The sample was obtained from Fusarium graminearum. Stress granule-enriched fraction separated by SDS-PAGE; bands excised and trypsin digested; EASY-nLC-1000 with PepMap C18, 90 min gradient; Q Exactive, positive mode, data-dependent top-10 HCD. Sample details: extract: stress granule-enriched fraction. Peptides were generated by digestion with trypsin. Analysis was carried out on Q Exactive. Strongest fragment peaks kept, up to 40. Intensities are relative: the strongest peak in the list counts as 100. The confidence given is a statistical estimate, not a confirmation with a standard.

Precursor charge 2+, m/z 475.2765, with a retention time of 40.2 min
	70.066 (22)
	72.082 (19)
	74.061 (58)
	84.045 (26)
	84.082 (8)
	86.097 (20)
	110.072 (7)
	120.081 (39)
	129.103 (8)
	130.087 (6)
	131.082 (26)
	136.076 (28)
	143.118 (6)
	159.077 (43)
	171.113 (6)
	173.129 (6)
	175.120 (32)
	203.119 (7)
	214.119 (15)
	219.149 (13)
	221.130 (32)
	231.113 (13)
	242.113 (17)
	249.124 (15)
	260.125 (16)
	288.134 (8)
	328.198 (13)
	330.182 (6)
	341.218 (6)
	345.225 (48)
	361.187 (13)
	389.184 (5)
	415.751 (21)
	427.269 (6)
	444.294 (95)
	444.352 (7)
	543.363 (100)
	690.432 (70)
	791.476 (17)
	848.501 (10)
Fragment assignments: 72.082 [V immonium]; 74.061 [a1]; 86.097 [L/I immonium]; 120.081 [F immonium]; 131.082 [a2]; 143.118 [int(GL-CO)]; 159.077 [b2]; 171.113 [int(GL)]; 175.120 [y1]; 221.130 [int(TF-CO)]; 231.113 [int(TF-H2O)]; 242.113 [b3-H2O]; 249.124 [int(TF)]; 260.125 [b3]; 328.198 [y3-NH3]; 345.225 [y3]; 389.184 [b4-H2O]; 415.751 [y8-H2O++]; 427.269 [y4-NH3]; 444.294 [y4]; 543.363 [y5]; 690.432 [y6]; 791.476 [y7]; 848.501 [y8]
Candidate sequences:
- TGTFVVGLR [0.99]
Formula: C43H72N12O12
Mass error: -0.9 ppm
Share of listed intensity explained: 80%
Taxon: Gibberella zeae
Observed mass: 948.538 Da
Residues the ladder does not order: G7-L8